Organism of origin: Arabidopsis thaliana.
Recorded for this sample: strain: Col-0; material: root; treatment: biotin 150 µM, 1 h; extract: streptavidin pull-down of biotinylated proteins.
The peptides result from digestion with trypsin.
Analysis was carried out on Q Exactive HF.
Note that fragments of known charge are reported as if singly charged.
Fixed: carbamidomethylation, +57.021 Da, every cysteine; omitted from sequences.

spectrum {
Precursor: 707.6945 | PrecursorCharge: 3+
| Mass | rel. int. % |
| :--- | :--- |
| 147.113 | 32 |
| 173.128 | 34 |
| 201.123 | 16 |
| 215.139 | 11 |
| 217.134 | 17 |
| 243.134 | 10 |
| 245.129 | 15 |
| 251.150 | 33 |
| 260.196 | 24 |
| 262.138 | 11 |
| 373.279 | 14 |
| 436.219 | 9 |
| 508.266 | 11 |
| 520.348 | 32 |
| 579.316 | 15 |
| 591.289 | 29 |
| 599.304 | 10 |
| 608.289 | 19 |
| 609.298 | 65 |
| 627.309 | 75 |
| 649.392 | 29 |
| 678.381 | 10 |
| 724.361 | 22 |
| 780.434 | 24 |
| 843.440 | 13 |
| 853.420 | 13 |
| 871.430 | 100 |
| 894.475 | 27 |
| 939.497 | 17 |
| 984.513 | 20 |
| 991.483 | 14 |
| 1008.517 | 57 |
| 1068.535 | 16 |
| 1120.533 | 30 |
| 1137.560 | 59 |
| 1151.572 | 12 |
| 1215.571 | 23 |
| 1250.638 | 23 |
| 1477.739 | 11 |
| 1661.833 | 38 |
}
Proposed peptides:
* LHSSTTPFLENNMEFLIK (prob. 0.99)
Mods: none | Calculated monoisotopic mass: 2120.0612 Da | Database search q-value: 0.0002 | Residues whose order the peaks leave open: L1-H2, S3-T6
Annotated peaks:
147.113,y1
260.196,y2
373.279,y3
520.348,y4
649.392,y5
780.434,y6
894.475,y7
1008.517,y8
1137.560,y9
1250.638,y10
251.150,b2
627.309,b6
724.361,b7
871.430,b8
436.219,b8 2+
984.513,b9
991.483,y8-NH3
1120.533,y9-NH3
1477.739,y12-NH3
609.298,b6-H2O
853.420,b8-H2O
843.440,a8
215.139,int(LE-CO)
217.134,int(PF-CO)
243.134,int(LE)
245.129,int(PF)